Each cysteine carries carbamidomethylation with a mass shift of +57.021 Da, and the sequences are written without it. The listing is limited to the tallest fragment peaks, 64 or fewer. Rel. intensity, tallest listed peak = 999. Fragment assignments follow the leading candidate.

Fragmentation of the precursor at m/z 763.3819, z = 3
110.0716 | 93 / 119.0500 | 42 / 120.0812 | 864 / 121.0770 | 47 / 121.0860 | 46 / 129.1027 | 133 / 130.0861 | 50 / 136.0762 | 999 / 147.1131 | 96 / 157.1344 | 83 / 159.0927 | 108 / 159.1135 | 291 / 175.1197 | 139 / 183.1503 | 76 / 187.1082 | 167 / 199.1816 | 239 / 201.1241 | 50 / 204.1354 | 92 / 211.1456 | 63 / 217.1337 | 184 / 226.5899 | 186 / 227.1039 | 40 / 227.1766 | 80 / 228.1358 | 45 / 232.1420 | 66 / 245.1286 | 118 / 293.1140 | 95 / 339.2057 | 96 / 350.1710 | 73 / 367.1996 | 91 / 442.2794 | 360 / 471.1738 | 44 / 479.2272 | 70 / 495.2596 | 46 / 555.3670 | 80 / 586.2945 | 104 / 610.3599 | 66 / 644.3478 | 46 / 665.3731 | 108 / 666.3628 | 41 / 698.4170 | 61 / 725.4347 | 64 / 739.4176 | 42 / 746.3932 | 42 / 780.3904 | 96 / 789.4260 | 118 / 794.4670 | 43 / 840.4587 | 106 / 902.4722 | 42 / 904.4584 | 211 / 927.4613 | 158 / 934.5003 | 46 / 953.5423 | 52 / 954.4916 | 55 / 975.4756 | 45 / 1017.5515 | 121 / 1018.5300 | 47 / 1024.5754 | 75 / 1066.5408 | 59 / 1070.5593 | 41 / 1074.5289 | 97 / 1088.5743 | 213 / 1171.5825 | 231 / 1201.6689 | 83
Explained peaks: 147.1131 y_1 | 204.1354 y_2 | 367.1996 y_3 | 495.2596 y_4 | 665.3731 y_6 | 780.3904 y_7 | 927.4613 y_8 | 1074.5289 y_9 | 1171.5825 y_10 | 586.2945 y_10++ | 227.1766 b_2 | 644.3478 b_6 | 954.4916 b_8 | 129.1027 y_1-H2O | 130.0861 y_1-NH3 | 187.1082 y_2-NH3 | 350.1710 y_3-NH3 | 199.1816 a_2 | 201.1241 IS internal | 217.1337 PF-CO internal | 245.1286 PF internal | 471.1738 CYF internal | 120.0812 F immonium | 136.0762 Y immonium | 121.0860 F immonium isotope
Suggested sequence: IISAVCYFYPFFDGIQYGK
Estimated probability: 99%
Lower-ranked matches: none found
Mods: only the fixed ones | Formula: C112H154N22O28S | Monoisotopic mass: 2287.1024 Da | Precursor mass error: +9.4 ppm | Matched intensity: 54% | Bond coverage: 12 of 18 | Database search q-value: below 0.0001 | Stretches of unproven order: S3-C6, Y7-F8, G14-I15
Probably mixed in: SVYEPLQTGLIAIDSM(ox)IPIGR (3+, m/z 763.75): 175.1197 y_1 | 232.1420 y_2 | 442.2794 y_4 | 555.3670 y_5 | 904.4584 y_8 | 1017.5515 y_9 | 1088.5743 b_10 | 1201.6689 y_11

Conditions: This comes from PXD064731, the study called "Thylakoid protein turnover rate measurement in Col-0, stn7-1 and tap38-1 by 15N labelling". The sample was prepared from Arabidopsis thaliana. The digestion used trypsin. Note that the data were acquired on Orbitrap Exploris 240 with HCD fragmentation.